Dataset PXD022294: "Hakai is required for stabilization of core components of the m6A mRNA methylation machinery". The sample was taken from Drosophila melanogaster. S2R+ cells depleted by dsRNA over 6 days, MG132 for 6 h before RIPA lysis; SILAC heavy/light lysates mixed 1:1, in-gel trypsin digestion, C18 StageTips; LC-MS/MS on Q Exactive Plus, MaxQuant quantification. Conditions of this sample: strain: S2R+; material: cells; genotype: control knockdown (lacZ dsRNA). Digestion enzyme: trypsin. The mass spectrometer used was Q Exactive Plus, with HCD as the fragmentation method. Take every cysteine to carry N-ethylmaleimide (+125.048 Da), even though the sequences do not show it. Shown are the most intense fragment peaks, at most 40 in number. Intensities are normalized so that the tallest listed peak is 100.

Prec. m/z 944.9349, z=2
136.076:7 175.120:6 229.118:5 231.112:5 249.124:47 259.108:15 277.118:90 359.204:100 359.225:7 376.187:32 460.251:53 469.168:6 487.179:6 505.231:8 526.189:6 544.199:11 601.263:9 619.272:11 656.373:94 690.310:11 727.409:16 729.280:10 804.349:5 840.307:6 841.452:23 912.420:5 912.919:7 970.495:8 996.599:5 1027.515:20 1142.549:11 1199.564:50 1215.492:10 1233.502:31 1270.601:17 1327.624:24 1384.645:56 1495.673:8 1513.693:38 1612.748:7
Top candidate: (+42.01)-AYVEGGAGDGENAPVTPSR - 80% or another sequence or form - 20%
Observed mass: 1887.855 Da
Identified fragments: 136.076 = imm Y, 175.120 = y1, 229.118 = internal VE, 249.124 = a2, 259.108 = b2-H2O, 277.118 = b2, 359.204 = y3, 376.187 = b3, 460.251 = y4, 505.231 = b4, 601.263 = b6-H2O, 619.272 = b6, 656.373 = y6, 690.310 = b7, 727.409 = y7, 841.452 = y8, 970.495 = y9, 1027.515 = y10, 1142.549 = y11, 1199.564 = y12, 1215.492 = b13-H2O, 1233.502 = b13, 1270.601 = y13, 1327.624 = y14, 1384.645 = y15, 1495.673 = y16-H2O, 1513.693 = y16, 1612.748 = y17